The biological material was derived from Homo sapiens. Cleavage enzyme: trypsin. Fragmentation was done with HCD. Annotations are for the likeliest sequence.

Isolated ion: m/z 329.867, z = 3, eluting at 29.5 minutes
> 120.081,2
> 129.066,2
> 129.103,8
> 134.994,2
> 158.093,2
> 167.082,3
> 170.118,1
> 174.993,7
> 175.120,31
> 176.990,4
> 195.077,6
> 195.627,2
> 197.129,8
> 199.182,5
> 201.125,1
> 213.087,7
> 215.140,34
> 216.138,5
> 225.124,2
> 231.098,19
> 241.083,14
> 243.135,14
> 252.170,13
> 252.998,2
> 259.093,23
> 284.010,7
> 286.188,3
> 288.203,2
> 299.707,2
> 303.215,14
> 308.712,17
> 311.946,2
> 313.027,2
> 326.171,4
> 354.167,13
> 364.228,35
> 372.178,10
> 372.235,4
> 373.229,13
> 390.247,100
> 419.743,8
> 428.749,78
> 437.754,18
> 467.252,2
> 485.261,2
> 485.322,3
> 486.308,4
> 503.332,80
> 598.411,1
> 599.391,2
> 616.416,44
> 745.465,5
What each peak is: y(1)-NH3 (158.09) | y(1) (175.12) | y(3)++ (195.63) | internal LS (201.13) | a(2) (215.14) | b(2)-H2O (225.12) | internal EE-CO (231.10) | internal EE-H2O (241.08) | b(2) (243.14) | y(4)++ (252.17) | internal EE (259.09) | y(2)-NH3 (286.19) | y(5)-H2O++ (299.71) | y(2) (303.22) | y(5)++ (308.71) | b(3)-H2O (354.17) | y(6)-H2O++ (364.23) | b(3) (372.18) | y(3)-H2O (372.24) | y(6)++ (373.23) | y(3) (390.25) | y(7)-H2O++ (428.75) | y(7)++ (437.75) | b(4)-H2O (467.25) | b(4) (485.26) | y(4)-H2O (485.32) | y(4)-NH3 (486.31) | y(4) (503.33) | y(5)-H2O (598.41) | y(5)-NH3 (599.39) | y(5) (616.42) | y(6) (745.47)
Best match: LEELLSKR
P(correct): 0.99
Modifications: none
Chemical formula: C43H78N12O14
Bond coverage: 7 of 7
From protein: Intraflagellar transport protein 56 (IFT56, A0AVF1)
Residues: 30-37
Organism: Homo sapiens
Observed mass: 986.579 Da
Order not shown by the fragments: none